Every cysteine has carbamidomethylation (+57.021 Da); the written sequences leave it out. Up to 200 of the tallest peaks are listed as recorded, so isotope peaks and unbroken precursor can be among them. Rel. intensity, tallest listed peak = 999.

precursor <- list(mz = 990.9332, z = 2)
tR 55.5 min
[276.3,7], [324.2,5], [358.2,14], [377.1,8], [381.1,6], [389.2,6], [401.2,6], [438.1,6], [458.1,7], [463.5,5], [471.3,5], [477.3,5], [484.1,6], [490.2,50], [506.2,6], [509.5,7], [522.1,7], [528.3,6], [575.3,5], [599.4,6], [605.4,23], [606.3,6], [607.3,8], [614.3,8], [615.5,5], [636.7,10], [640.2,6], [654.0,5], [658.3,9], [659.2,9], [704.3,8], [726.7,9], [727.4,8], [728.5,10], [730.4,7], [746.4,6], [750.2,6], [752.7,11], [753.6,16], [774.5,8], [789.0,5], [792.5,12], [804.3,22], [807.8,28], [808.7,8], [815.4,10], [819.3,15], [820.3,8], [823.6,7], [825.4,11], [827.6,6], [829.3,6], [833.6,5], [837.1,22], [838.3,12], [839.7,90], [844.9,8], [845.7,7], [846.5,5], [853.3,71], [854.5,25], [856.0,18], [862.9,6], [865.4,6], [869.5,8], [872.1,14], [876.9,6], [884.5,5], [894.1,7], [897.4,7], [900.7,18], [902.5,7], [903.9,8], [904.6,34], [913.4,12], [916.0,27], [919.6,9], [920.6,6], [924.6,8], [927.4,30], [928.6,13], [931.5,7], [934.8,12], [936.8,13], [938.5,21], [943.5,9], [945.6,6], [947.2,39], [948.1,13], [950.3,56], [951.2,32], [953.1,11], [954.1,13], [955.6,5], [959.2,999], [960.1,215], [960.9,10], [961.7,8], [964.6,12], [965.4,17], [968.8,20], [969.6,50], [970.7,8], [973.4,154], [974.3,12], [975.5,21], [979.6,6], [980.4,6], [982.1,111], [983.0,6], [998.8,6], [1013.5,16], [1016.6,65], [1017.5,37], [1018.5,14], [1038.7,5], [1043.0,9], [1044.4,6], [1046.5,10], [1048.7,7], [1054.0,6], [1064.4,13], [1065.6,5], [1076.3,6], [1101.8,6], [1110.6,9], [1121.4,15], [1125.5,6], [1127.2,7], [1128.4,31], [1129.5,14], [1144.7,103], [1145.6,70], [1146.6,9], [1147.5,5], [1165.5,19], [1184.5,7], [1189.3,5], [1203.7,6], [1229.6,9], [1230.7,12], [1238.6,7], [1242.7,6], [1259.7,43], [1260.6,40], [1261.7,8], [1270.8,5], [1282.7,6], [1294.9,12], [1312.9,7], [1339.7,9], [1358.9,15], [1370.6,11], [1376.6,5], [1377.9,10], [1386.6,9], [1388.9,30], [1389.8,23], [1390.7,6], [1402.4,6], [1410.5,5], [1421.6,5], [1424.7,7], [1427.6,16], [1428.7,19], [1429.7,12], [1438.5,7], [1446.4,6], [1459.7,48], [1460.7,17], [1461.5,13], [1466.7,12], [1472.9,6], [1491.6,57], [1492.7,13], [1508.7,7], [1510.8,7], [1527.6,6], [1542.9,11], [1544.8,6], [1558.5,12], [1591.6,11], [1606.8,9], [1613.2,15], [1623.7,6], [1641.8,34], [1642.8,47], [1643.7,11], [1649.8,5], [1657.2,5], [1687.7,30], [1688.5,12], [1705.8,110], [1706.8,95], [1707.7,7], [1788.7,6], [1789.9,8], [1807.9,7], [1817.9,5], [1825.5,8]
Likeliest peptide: SSEAM[Oxidation]AEDKYTFDVDTR (almost certain, 99%)
PTMs: oxidation on M5 | Chemical formula: C82H125N21O34S | Theoretical neutral mass: 1979.8419 Da | Mass error: +5.0 ppm | Explained intensity: 27% | Species: Staphylococcus aureus | Observed mass: 1979.852 Da | Residues the ladder does not order: S1-E3, A4-M5, T11-F12, V14-D15, T16-R17
Peak identities: {"490.2": "y4", "605.4": "y5", "606.3": "y5 M+1", "839.7": "y14^2", "853.3": "y7", "938.5": "y16-18^2", "982.1": "precursor-18^2", "1016.6": "y8", "1017.5": "y8 M+1", "1128.4": "b10", "1129.5": "b10 M+1", "1144.7": "y9", "1145.6": "y9 M+1", "1259.7": "y10", "1260.6": "y10 M+1", "1388.9": "y11", "1389.8": "y11 M+1", "1459.7": "y12", "1460.7": "y12 M+1", "1491.6": "b13", "1492.7": "b13 M+1", "1687.7": "b15-18", "1705.8": "b15", "1706.8": "b15 M+1"}

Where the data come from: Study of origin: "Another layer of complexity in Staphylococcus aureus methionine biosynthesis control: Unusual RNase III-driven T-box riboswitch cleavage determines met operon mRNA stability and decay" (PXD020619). Species: Staphylococcus aureus subsp. aureus str. Newman. Sample conditions: strain: Newman; material: cells; medium: chemically defined medium without methionine; treatment: methionine addition after methionine deprivation; dose: 10 mM methionine; time: 60 min after methionine addition; method: Orbitrap Elite, label-free. Digestion of the proteins employed trypsin. The fragmentation method was CID. Fragments were measured at unit resolution, so match them within 0.5 m/z.